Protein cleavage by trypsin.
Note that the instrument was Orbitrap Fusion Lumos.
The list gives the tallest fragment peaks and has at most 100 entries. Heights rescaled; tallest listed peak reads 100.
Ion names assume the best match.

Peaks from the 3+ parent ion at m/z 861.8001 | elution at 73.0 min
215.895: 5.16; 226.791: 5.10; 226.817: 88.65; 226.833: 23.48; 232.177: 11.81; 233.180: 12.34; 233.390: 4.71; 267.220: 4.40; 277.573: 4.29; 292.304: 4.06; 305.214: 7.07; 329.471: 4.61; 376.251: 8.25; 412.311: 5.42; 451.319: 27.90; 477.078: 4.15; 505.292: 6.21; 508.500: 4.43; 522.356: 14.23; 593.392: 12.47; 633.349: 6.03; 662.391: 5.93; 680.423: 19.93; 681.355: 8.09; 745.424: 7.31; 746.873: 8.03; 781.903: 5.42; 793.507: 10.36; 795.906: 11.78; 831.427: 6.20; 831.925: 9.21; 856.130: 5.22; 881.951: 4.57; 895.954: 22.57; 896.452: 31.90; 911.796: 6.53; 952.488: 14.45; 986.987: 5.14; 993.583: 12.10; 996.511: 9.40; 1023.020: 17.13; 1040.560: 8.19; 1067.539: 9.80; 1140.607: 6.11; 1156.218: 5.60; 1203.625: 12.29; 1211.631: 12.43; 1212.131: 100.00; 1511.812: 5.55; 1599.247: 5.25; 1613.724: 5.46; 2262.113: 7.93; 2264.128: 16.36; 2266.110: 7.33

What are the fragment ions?
305.214  tag ion
376.251  b1+
451.319  y1+
505.292  b2+
522.356  y2+
593.392  y3+
633.349  b3+
680.423  y4+
793.507  y5+
795.906  b11++
831.427  b12++
831.925  b12++ iso1
856.130  precursor-NH3+++
895.954  b13++
896.452  b13++ iso1
952.488  b14++
993.583  y7+

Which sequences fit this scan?
[+304.2071]-AEQLAEREEMVAELSAAK[+304.2071]
Estimated confidence: secure, 99%
Other contenders: nothing close

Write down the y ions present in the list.
y1, y2, y3, y4, y5 and y7.

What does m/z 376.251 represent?
Identity of m/z 376.251: b1+ - the first residue (A), charge 1+.